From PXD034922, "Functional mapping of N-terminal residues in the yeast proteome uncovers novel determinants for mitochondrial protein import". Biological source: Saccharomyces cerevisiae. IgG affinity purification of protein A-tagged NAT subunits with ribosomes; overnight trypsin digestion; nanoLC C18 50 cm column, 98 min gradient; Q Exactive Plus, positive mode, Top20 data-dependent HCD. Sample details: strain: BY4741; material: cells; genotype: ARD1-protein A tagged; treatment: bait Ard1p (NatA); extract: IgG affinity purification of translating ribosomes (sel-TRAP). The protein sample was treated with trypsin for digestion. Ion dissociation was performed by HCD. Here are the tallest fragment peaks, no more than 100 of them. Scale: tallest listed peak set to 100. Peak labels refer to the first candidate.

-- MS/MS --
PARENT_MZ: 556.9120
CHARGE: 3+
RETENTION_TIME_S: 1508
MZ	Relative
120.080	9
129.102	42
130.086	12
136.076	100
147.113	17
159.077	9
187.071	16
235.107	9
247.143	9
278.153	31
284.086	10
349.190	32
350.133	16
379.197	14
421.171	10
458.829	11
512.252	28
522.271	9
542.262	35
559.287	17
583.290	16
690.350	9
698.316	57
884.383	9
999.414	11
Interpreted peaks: 147.113 = y1, 278.153 = y2, 349.190 = y3, 512.252 = y4, 583.290 = y5, 698.316 = y6, 884.383 = y8, 999.414 = y9, 379.197 = b3, 542.262 = b4, 129.102 = y1-H2O, 130.086 = y1-NH3, 159.077 = int GE-CO, 187.071 = int GE, 235.107 = int AY, 350.133 = int DAY, 421.171 = int DAYA, 136.076 = imm(Y)
Best candidate: KSYYQDGEDAYAMK 99%
Calculated monoisotopic mass: 1667.7137 Da | Error: +0.3 ppm | Explained intensity: 86% | Taxon: Saccharomyces cerevisiae | Measured neutral mass: 1667.714 Da | Peptide ends: one end was not made by the enzyme